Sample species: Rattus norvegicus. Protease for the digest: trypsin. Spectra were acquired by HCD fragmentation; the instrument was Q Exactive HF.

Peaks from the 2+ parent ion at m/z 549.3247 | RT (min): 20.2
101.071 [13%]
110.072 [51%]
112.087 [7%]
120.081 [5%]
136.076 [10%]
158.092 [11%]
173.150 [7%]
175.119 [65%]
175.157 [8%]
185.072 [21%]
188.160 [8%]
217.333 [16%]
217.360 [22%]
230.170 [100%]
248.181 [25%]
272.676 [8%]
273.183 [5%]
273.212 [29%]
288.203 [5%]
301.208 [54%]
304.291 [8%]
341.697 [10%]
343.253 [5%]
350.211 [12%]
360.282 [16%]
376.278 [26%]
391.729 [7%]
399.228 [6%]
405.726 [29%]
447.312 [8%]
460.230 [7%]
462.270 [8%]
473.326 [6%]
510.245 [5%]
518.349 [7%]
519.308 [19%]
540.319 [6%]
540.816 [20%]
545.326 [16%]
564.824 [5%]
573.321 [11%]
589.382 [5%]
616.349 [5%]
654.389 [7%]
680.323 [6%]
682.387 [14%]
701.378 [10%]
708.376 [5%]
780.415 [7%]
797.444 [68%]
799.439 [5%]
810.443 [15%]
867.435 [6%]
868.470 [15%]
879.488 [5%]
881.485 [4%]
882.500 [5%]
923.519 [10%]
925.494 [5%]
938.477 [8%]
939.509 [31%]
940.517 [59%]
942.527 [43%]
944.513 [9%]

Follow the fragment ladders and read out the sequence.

A neutral mass of 1096.635 Da follows from the precursor at m/z 549.3247 with charge 2+.

y-ion ladder, read starting at the C-terminus, from H2O plus a proton (19.018):
y1 175.119: +156.101 = R
y2 288.203: +113.084 = L/I
y? 797.444: +509.241 = residues not identified by this step
Taking the last y ion from MH+ leaves 300.20 = A with the terminal +229.16

The b ions, taken from the N-terminus, build up from a proton (1.007):
b1 301.208: +300.201 = A with the terminal +229.16
b3 545.326: +244.118 = maybe F + P, or L/I + M; order not shown
b4 682.387: +137.061 = H
b5 810.443: +128.056 = Q
b6 923.519: +113.076 = L/I
Whole peptide (MH+, less water) minus the last b ion: 156.11 = R

What the steps support is (+229.16)-A{244.118}HQLR; they leave the rest open. L is written for L/I.

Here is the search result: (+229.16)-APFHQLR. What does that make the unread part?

The gap of 244.118 is PF, calculated 244.121.
The whole peptide comes to 1096.634 Da, against 1096.635 measured.

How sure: 90%
What each peak is:
- 101.071: imm Q
- 110.072: imm H
- 112.087: imm R-17
- 120.081: imm F
- 158.092: y1-17
- 175.119: y1
- 230.170: tag ion
- 273.212: a1
- 288.203: y2
- 301.208: b1
- 341.697: b4(2+)
- 399.228: y6(2+)
- 405.726: b5(2+)
- 462.270: b6(2+)
- 510.245: int. PFHQ
- 540.319: p-18(2+)
- 540.816: p-17(2+)
- 545.326: b3
- 654.389: a4
- 682.387: b4
- 780.415: y6-17
- 797.444: y6
- 810.443: b5
- 923.519: b6